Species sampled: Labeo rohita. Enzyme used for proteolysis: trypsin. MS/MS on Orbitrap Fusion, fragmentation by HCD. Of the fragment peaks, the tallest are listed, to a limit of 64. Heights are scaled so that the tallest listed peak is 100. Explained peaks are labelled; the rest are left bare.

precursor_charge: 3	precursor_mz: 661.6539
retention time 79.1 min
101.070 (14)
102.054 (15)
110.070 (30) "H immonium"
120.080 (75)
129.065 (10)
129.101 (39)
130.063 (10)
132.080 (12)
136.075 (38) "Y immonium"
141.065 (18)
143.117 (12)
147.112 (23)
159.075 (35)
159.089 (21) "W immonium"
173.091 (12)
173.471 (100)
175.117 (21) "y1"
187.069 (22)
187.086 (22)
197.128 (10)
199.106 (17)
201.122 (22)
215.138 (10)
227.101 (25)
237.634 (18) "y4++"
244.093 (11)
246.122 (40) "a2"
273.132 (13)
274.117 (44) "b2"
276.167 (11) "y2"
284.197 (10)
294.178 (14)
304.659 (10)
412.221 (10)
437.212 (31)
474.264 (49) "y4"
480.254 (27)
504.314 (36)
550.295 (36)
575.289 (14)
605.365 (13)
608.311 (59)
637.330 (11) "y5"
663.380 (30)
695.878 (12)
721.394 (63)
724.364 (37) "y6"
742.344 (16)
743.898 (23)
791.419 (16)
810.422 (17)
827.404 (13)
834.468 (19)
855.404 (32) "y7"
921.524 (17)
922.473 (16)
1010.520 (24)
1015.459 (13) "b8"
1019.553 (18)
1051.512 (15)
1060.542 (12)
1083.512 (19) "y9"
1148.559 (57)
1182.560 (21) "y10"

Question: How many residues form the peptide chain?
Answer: The peptide is 16 residues long.

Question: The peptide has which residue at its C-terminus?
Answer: Arginine, R.

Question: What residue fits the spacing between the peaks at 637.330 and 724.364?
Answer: The residue matching the gap of 87.034 is serine (S), residue mass 87.032.

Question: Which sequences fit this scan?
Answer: SWLNYHVDLMSYPTTR, 0.99
Likely interfering peptide: HTQIQILPEMGETPLFK (3+, m/z 661.35): y1 147.112, y2 294.178, b4 480.254, y4 504.314, y5 605.365, b5 608.311, b6 721.394, y8 922.473, y9 1051.512, y10 1148.559